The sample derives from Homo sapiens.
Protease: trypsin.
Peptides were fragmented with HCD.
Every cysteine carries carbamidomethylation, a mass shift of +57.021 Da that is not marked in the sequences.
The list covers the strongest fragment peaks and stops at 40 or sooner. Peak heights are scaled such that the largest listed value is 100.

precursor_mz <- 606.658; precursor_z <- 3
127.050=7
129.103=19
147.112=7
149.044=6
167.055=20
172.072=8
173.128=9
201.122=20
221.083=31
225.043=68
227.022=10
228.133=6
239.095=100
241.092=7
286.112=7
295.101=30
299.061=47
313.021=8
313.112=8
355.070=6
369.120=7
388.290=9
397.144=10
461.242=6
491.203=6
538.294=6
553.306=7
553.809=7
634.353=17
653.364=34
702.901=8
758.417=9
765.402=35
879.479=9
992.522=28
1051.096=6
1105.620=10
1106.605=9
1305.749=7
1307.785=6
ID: GGGNQVSLLNIMMDLKK
Estimated confidence: very high
Formula: C77H136N22O24S2
Bonds covered: 10 of 16
Observed mass: 1816.952 Da
Peaks accounted for: y1+ at 147.112; y3+ at 388.290; y5+ at 634.353; y6+ at 765.402; y8+ at 992.522; y9+ at 1105.620; y9++ at 553.306; y11++ at 653.364; y12++ at 702.901; b3+ at 172.072; b4+ at 286.112; y1-H2O+ at 129.103; y13-NH3++ at 758.417; b5-NH3+ at 397.144; y9++ isotope at 553.809